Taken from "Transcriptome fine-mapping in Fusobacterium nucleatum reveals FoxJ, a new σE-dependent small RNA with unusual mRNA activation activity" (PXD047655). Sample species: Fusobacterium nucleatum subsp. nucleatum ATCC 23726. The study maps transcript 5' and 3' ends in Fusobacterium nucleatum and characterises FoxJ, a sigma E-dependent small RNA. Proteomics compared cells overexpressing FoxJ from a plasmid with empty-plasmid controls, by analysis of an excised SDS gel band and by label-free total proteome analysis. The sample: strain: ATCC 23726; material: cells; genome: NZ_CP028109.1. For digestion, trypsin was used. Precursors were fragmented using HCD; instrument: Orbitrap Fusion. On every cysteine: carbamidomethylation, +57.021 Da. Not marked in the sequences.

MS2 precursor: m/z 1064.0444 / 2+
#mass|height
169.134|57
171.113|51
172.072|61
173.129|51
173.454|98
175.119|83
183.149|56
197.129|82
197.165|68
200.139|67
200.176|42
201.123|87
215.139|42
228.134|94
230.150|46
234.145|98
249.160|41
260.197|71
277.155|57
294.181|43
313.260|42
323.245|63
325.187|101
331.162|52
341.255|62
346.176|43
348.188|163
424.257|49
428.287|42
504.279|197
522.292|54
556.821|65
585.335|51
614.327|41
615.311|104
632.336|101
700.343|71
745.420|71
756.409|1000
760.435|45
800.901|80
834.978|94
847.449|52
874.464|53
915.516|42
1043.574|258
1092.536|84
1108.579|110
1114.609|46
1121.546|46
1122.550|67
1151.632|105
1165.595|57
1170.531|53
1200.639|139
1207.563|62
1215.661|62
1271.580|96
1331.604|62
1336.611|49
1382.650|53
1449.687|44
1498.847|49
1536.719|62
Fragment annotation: a2 (200.176); y2 (234.145); a3 (313.260); b3-H2O (323.245); y3-NH3 (331.162); b3 (341.255); y3 (348.188); b4 (428.287); y5 (504.279); y6-H2O (614.327); y6-NH3 (615.311); y6 (632.336); y7 (745.420); y8 (874.464); y10 (1092.536); y11 (1207.563); y12 (1336.611); b12 (1382.650); y13 (1449.687); y14 (1536.719)
Best hit: KVISYSLEDSMEIQGVNSK
Probability correct: 90%
Other candidates: nothing close
Molecular formula: C91H151N23O33S
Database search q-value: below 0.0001
Source protein: Bifunctional protein GlmU (glmU, Q8RHM3)
Location: 207-225
Measured neutral mass: 2126.074 Da
Order not fixed by the main ion series: K1-I3, S10-M11, G15-V16, S18-K19